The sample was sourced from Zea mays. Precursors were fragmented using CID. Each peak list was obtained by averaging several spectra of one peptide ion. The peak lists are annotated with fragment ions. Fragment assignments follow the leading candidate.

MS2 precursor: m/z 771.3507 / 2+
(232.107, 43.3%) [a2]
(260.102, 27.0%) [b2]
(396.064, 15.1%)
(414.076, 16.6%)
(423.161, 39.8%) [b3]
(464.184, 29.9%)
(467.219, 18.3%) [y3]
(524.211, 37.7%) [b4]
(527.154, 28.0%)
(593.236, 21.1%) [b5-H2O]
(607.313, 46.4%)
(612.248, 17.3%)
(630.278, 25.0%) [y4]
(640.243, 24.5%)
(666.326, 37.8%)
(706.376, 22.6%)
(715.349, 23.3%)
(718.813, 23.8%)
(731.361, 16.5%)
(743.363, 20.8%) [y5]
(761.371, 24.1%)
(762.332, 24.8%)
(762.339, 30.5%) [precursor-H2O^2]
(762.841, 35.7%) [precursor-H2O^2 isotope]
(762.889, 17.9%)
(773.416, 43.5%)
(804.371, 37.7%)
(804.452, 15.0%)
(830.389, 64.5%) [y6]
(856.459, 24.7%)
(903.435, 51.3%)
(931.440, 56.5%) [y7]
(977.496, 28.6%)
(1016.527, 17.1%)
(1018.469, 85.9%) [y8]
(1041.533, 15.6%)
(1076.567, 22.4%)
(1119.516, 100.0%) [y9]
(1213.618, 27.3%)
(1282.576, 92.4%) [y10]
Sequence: C(+57.02)VYTSTSLYEYR [confident]
Modified residues: carbamidomethylation on C1 | Theoretical neutral mass: 1540.6868 Da | Explained intensity: 52% | Cleavages seen: 8 of 11